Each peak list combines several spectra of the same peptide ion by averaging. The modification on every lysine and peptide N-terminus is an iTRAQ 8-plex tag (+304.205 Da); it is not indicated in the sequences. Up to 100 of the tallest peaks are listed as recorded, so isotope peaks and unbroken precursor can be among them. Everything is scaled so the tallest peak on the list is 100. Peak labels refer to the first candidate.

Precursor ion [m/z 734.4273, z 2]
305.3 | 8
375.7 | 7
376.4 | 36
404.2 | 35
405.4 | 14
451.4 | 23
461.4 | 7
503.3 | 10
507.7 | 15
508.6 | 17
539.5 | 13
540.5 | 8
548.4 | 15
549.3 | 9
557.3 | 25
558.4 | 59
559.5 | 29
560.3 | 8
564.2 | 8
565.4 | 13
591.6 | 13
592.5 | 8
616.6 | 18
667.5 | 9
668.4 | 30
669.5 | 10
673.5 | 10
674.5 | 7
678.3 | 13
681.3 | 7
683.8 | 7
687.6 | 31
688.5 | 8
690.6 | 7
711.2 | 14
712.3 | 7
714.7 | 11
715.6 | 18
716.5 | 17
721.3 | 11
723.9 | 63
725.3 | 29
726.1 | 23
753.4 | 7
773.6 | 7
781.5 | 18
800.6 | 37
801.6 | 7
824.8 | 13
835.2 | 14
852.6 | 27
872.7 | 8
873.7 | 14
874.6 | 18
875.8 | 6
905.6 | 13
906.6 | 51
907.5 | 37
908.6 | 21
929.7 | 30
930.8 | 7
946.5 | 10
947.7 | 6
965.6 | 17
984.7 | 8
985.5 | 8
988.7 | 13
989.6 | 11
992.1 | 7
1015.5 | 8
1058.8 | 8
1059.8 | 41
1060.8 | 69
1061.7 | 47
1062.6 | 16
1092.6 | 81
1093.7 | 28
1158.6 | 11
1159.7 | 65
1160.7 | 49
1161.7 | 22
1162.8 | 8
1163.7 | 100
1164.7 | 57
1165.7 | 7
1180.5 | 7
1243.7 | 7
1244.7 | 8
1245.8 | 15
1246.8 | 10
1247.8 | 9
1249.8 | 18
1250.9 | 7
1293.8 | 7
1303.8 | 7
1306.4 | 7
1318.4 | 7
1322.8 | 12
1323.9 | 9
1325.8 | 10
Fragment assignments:
* 1092.6 = y9
* 800.6 = y7
* 376.4 = b1
* 687.6 = y6
* 668.4 = b3
* 929.7 = y8
* 1093.7 = y9 13C
* 852.6 = b5
* 616.6 = y5
* 781.5 = b4
* 965.6 = b6
* 539.5 = b2
* 669.5 = b3 13C
* 503.3 = y4
* 688.5 = y6 13C
* 930.8 = y8 13C
* 801.6 = y7 13C
* 1293.8 = b9
Top candidate: AYEIALSQIR, high, 99%
Mods: only the fixed ones
Formula: C59[13C]7H110N17[15N]O19
Calculated mass: 1466.8400 Da
Matched intensity: 22%
Cleavages seen: 7 of 9
Protein: ATP-dependent zinc metalloprotease FTSH 8, chloroplastic (FTSH8, Q8W585)
Protein positions: 622-631

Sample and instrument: Sampled organism(s): Arabidopsis thaliana. How were the ions fragmented? By CID. MS2 resolution: low (0.5 m/z tolerance).